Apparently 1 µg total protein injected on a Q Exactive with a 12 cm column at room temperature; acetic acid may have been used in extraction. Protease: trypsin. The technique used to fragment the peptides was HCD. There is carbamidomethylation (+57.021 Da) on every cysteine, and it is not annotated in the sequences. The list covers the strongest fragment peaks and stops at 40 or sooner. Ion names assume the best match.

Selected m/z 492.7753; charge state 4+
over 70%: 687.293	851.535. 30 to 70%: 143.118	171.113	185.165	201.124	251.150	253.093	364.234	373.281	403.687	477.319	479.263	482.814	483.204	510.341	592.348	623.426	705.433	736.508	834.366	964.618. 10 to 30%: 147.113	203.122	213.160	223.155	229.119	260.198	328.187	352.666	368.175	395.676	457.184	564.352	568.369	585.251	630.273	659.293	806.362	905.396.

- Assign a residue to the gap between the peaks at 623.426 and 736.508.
  It works out to 113.082, which fits leucine or isoleucine (L/I) (residue mass 113.084).

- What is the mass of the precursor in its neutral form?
  Take the m/z, subtract 1.00728, multiply what remains by 4, and you get 1967.072 Da.

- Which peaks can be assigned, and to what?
  y7 = 851.535 | b6 = 687.293 | internal AV-CO = 143.118 | y4 = 510.341 | internal LH = 251.150 | y8(2+) = 482.814 | internal HD = 253.093 | internal ILH = 364.234 | y5 = 623.426 | internal VL-CO = 185.165 | internal DILH = 479.263 | y8 = 964.618 | b4 = 483.204 | y6 = 736.508 | internal LD-CO = 201.124 | b7 = 834.366 | internal AV = 171.113 | internal ILHL = 477.319 | y3 = 373.281 | b8 = 905.396 | a7 = 806.362 | y1 = 147.113 | internal VLD = 328.187 | internal LD = 229.119 | b5 = 630.273 | internal LH-CO = 223.155 | internal HDFG = 457.184 | y2 = 260.198 | b3 = 368.175 | a2 = 203.122 | a6 = 659.293 | internal VL = 213.160

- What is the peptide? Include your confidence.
  MVHDFGFAVLDILHLLK 99%

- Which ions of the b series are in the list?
  b3, b4, b5, b6, b7 and b8.